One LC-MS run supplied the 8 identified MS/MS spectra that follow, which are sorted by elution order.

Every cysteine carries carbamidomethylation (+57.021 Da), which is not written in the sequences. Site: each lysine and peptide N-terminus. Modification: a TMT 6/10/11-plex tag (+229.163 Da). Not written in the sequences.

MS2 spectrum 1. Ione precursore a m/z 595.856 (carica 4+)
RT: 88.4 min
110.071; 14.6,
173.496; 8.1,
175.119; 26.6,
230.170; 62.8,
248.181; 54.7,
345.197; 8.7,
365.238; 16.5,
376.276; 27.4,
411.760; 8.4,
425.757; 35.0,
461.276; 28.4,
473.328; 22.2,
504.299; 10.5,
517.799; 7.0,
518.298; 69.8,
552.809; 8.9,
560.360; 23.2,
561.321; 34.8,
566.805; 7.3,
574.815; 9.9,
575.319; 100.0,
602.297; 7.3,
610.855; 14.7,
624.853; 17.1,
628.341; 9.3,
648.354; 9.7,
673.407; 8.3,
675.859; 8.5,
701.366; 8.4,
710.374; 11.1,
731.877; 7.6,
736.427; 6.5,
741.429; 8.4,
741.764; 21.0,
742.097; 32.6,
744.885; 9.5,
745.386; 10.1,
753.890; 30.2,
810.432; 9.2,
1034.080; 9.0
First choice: WFKDGEEIKPSK
Est. probability: 0.90
Chemical formula: C100[13C]16H182N20[15N]4O28; Monoisotopic mass: 2379.3974 Da
Explained peaks: 376.276 y1+ +K, 560.360 y3+ +PS, 673.407 y8++, 675.859 b7++, 230.170 whole tag

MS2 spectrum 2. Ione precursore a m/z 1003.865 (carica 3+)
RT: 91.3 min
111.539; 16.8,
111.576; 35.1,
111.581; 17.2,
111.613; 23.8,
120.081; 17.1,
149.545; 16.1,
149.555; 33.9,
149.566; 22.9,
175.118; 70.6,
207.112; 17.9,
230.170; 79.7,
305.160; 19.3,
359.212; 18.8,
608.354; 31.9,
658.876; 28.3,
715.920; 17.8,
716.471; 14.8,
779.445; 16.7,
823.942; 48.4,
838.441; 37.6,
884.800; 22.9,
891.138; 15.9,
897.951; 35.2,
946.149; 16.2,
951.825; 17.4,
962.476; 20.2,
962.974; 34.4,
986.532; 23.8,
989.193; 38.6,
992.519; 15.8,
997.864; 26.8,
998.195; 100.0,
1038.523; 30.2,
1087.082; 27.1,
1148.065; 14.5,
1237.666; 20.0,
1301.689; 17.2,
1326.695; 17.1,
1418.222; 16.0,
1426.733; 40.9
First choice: EKLQEETLQREEAESTLQSFR
Est. probability: 0.90
Chemical formula: C123[13C]8H215N33[15N]2O45; Monoisotopic mass: 3008.5820 Da
Explained peaks: 175.118 y1+ +R, 838.441 y7+, 1038.523 y9+ +AE, 897.951 y15++, 962.476 y16++ +E, 359.212 b1+ +E, 716.471 b2+ +K, 608.354 b6++, 658.876 b7++ +T, 779.445 b9++ +LQ, 986.532 b12++ +REE, 305.160 y2-NH3+, 997.864 prec-H2O+++, 998.195 prec-NH3+++, 120.081 F immonium, 230.170 whole tag, 962.974 y16++ isotope

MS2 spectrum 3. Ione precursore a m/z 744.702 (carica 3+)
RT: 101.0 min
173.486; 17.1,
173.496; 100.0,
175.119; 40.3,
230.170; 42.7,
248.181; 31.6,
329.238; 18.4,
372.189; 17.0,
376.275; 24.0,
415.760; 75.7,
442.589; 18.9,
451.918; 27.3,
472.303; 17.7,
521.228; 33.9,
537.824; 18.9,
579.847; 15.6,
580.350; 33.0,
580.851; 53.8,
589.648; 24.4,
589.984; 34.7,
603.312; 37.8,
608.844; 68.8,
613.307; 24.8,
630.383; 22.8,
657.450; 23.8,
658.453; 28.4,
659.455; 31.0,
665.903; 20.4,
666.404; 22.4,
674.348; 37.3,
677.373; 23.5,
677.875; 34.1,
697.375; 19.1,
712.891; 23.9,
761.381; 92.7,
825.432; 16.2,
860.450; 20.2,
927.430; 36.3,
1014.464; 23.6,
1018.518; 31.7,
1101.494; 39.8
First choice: VCNASVTGLSSGQEYQFR
Est. probability: 0.99
Chemical formula: C92[13C]4H151N26[15N]O32S; Monoisotopic mass: 2231.0844 Da
Explained peaks: 175.119 y1+ +R, 613.307 y4+ +YQF, 927.430 y7+ +GQE, 1014.464 y8+ +S, 1101.494 y9+ +S, 329.238 b1+ +V, 603.312 b3+ +CN, 674.348 b4+ +A, 761.381 b5+ +S, 860.450 b6+ +V, 1018.518 b8+ +TG, 372.189 internal NASV, 230.170 whole tag

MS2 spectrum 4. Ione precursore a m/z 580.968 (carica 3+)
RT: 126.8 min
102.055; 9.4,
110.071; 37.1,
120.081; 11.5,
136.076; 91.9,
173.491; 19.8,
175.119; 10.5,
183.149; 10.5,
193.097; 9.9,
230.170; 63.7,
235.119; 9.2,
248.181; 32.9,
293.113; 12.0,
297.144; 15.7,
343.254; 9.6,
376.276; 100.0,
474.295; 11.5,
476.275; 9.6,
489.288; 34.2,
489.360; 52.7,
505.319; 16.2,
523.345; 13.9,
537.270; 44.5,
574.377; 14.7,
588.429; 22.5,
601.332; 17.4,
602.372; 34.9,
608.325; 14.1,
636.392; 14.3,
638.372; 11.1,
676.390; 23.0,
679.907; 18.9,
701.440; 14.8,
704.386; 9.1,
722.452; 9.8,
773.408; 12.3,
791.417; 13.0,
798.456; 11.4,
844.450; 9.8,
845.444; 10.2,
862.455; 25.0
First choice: FCPPLCTMEK
Est. probability: 0.90
Chemical formula: C71[13C]8H127N15[15N]2O20S3; Monoisotopic mass: 1739.8815 Da
Explained peaks: 376.276 y1+ +K, 505.319 y2+ +E, 537.270 b2+ +FC, 844.450 b5+ +PPL, 102.055 E immonium, 120.081 F immonium, 230.170 whole tag

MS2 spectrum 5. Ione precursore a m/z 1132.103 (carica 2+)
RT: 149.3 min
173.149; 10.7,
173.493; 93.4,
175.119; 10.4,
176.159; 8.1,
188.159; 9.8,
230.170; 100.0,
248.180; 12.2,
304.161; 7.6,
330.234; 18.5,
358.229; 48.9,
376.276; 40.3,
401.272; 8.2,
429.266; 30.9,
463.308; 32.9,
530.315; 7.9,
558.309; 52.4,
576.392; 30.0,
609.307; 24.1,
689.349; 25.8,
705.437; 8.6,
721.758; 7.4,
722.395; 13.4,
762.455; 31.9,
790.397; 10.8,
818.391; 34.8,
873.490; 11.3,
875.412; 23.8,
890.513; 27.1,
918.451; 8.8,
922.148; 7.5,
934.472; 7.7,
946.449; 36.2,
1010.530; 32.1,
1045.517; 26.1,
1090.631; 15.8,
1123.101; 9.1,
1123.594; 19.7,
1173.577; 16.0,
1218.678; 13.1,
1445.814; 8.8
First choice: QAEMEGAVQSIQGELSK
Est. probability: 0.99
Chemical formula: C90[13C]8H165N23[15N]2O33S; Monoisotopic mass: 2262.1931 Da
Explained peaks: 376.276 y1+ +K, 463.308 y2+ +S, 576.392 y3+ +L, 705.437 y4+ +E, 762.455 y5+ +G, 890.513 y6+ +Q, 1090.631 y8+ +SI, 1218.678 y9+ +Q, 1445.814 y12+ +GAV, 358.229 b1+ +Q, 429.266 b2+ +A, 558.309 b3+ +E, 689.349 b4+ +M, 818.391 b5+ +E, 875.412 b6+ +G, 946.449 b7+ +A, 1045.517 b8+ +V, 1173.577 b9+ +Q, 873.490 y6-NH3+, 330.234 a1+, 401.272 a2+, 530.315 a3+, 790.397 a5+, 918.451 a7+, 1123.101 prec-H2O++, 1123.594 prec-NH3++, 230.170 whole tag

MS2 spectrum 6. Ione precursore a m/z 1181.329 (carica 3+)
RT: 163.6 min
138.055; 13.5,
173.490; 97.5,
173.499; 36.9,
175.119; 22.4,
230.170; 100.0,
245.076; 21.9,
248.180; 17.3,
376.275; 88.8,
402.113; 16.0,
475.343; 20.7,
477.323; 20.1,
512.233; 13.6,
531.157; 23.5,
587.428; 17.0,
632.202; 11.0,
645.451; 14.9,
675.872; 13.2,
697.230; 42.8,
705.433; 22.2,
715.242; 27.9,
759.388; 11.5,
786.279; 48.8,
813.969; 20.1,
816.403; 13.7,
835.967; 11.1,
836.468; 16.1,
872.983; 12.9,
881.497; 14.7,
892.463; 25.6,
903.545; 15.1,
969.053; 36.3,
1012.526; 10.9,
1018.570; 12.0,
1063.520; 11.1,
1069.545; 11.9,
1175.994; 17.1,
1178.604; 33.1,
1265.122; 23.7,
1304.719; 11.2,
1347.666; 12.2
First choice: KGFCQVNVVDRPGPPVGPVIFDEVTK
Est. probability: 0.90
Chemical formula: C153[13C]12H264N37[15N]3O43S; Monoisotopic mass: 3540.9735 Da
Explained peaks: 376.275 y1+ +K, 477.323 y2+ +T, 705.433 y4+ +EV, 813.969 y13++, 969.053 y16++ +RPG, 587.428 b1+ +K, 881.497 b11++, 872.983 b11-NH3++, 230.170 whole tag

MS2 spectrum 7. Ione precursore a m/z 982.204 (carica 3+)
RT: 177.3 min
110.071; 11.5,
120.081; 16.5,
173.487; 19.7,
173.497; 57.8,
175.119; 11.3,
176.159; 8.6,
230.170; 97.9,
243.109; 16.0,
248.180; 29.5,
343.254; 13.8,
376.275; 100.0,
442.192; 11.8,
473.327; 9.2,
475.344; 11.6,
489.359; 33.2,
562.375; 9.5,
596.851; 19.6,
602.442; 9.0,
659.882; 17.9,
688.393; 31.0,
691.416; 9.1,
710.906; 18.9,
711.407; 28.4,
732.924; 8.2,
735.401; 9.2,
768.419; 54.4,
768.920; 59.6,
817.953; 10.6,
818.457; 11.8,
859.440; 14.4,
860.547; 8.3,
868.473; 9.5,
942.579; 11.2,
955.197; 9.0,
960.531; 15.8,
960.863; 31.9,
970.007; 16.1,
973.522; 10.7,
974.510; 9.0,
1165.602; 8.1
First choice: KSSVITEDGLVQDEFFESVK
Est. probability: 0.90
Chemical formula: C124[13C]12H217N26[15N]3O42; Monoisotopic mass: 2943.6050 Da
Explained peaks: 376.275 y1+ +K, 475.344 y2+ +V, 562.375 y3+ +S, 691.416 y4+ +E, 659.882 b8++, 688.393 b9++ +G, 120.081 F immonium, 230.170 whole tag

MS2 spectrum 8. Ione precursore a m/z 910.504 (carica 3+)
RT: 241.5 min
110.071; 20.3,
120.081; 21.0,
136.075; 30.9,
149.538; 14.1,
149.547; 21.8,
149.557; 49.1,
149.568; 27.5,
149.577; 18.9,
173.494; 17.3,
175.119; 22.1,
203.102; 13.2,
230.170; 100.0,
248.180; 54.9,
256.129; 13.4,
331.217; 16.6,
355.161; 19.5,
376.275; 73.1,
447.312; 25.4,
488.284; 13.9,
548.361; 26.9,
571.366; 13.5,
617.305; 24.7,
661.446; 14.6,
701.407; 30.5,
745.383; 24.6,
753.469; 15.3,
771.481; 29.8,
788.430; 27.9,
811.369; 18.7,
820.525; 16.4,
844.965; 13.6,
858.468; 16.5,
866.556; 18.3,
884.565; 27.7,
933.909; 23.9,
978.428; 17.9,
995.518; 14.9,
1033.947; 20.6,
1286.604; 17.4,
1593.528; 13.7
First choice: VLELSIPASPEQIQHLAGEIAER
Est. probability: 0.90
Chemical formula: C118[13C]4H202N31[15N]O38; Monoisotopic mass: 2728.4962 Da
Explained peaks: 175.119 y1+ +R, 488.284 y4+ +IAE, 745.383 y7+ +AGE, 858.468 y8+ +L, 995.518 y9+ +H, 571.366 b3+ +VLE, 771.481 b5+ +LS, 884.565 b6+ +I, 753.469 b5-H2O+, 866.556 b6-H2O+, 256.129 internal PAS, 355.161 internal PEQ, 110.071 H immonium, 230.170 whole tag

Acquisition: Source organism: Sus scrofa domesticus. The study asks how low cumulative doses of doxorubicin affect the myocardium of pigs with pre-existing left ventricular pressure overload from aortic banding. Sixteen pigs were split into control, doxorubicin, banding and banding plus doxorubicin groups, and the heart tissue was analysed by TMT10plex quantitative proteomics, with groups mixed within each multiplex run. Sample conditions: strain: Large White; material: myocardial tissue. Enzyme used for proteolysis: trypsin. Instrument: Orbitrap Fusion (fragmentation by HCD).